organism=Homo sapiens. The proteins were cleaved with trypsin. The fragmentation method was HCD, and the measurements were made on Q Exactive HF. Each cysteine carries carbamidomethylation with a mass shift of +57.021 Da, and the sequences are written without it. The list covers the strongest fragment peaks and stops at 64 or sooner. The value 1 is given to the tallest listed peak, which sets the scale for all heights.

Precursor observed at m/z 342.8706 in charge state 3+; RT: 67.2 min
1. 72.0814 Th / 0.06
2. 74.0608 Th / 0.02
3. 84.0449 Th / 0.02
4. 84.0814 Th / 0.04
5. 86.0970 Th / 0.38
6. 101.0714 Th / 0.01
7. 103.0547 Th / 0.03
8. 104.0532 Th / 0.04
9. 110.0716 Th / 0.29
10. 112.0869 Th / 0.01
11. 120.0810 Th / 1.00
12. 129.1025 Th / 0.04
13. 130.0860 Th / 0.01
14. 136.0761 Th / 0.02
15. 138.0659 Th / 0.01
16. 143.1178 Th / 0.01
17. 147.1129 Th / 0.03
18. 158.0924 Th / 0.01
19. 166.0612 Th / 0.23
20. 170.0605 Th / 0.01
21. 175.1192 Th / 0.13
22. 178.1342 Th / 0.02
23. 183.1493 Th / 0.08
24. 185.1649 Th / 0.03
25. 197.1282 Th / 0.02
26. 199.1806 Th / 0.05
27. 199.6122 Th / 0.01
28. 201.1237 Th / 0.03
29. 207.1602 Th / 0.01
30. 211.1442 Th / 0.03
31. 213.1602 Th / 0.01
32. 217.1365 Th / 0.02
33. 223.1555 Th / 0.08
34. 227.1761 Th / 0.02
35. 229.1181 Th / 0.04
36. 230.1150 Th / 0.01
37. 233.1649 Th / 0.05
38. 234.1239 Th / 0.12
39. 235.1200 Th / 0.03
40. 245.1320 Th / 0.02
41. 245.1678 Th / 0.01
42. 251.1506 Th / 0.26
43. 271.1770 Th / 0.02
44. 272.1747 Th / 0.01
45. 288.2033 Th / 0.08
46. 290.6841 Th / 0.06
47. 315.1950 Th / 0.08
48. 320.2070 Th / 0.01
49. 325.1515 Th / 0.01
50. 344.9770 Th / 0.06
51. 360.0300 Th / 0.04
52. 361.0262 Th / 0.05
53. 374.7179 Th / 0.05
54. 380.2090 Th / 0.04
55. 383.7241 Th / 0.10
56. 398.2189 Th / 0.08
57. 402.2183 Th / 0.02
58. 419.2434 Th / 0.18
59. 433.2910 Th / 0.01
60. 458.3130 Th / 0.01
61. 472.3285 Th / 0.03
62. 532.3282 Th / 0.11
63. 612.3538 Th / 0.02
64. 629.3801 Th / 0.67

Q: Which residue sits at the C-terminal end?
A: Arginine (R).

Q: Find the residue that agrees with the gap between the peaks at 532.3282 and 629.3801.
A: A residue mass of 97.0528, that of proline (P), matches the observed gap of 97.0519.

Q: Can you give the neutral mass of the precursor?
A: 1025.590 Da, which is the difference m/z − 1.00728 multiplied by 3.

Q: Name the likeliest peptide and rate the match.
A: FIHPLMIR, 99%

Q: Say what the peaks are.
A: 120.0810 is immonium F | 629.3801 is y5+ | 86.0970 is immonium L/I | 110.0716 is immonium H | 251.1506 is internal IH | 419.2434 is y3+ | 175.1192 is y1+ | 532.3282 is y4+ | 383.7241 is y6++ | 398.2189 is b3+ | 183.1493 is internal PL-CO | 223.1555 is internal IH-CO | 315.1950 is y5++ | 288.2033 is y2+ | 233.1649 is a2+ | 104.0532 is immonium M | 380.2090 is b3-H2O+ | 211.1442 is internal PL | 235.1200 is internal HP | 612.3538 is y5-NH3+ | 271.1770 is y2-NH3+ | 217.1365 is internal LM-CO | 245.1320 is internal LM | 402.2183 is y3-NH3+ | 158.0924 is y1-NH3+ | 112.0869 is immonium R-NH3 | 199.6122 is b3++

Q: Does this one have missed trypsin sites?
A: The peptide contains none.

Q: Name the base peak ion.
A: That peak, m/z 120.0810, is immonium F: the immonium ion of phenylalanine.

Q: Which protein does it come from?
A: Nardilysin (NRDC, O43847), residues 294 to 301.

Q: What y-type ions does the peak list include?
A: y1, y2, y3, y4, y5 and y6.